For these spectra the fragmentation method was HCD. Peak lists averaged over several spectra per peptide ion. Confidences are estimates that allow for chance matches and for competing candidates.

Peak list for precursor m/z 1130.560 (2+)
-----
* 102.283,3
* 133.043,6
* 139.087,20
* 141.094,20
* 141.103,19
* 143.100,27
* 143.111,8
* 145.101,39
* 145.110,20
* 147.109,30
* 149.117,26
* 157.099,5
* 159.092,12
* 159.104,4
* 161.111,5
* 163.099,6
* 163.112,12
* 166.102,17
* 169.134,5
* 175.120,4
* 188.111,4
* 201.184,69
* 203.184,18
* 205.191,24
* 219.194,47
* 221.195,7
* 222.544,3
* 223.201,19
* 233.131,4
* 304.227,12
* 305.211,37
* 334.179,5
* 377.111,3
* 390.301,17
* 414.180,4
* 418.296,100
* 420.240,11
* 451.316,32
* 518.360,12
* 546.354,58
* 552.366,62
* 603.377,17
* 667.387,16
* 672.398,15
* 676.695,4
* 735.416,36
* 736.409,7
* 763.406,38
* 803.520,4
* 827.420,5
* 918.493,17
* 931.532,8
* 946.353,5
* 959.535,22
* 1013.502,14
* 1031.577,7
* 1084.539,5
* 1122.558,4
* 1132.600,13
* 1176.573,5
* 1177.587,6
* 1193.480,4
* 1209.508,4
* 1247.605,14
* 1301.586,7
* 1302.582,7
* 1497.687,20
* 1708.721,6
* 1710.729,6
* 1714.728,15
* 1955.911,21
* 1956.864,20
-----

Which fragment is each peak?
* 451.316 = y1 +K[iTRAQ8plex]
* 552.366 = y2 +T
* 667.387 = y3 +D
* 827.420 = y4 +C[Carbamidomethyl]
* 1013.502 = y5 +W
* 1084.539 = y6 +A
* 1301.586 = y8 +GC[Carbamidomethyl]
* 1497.687 = y10 +PV
* 1714.728 = y12 +GC[Carbamidomethyl]
* 418.296 = b1 +[iTRAQ8plex]-L
* 546.354 = b2 +Q
* 603.377 = b3 +G
* 763.406 = b4 +C[Carbamidomethyl]
* 959.535 = b6 +PV
* 1176.573 = b8 +GC[Carbamidomethyl]
* 1247.605 = b9 +A
* 1708.721 = b12 +WC[Carbamidomethyl]D
* 390.301 = a1
* 518.360 = a2
* 735.416 = a4
* 931.532 = a6
* 377.111 = internal C[Carbamidomethyl]DT
* 414.180 = internal GC[Carbamidomethyl]PV
* 133.043 = immonium C(cam)
* 159.092 = immonium W
* 305.211 = whole tag
* 736.409 = a4 iso1
* 1177.587 = b8 iso1
* 1302.582 = y8 iso1

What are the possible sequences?
  [iTRAQ8plex]-LQGC[Carbamidomethyl]PVGC[Carbamidomethyl]AWC[Carbamidomethyl]DTK[iTRAQ8plex] (confidence 99%)

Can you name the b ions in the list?
b1, b2, b3, b4, b6, b8, b9 and b12.

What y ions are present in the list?
y1, y2, y3, y4, y5, y6, y8, y10 and y12.

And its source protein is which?
7-carboxy-7-deazaguanine synthase (queE, P64554), residues 28 to 41.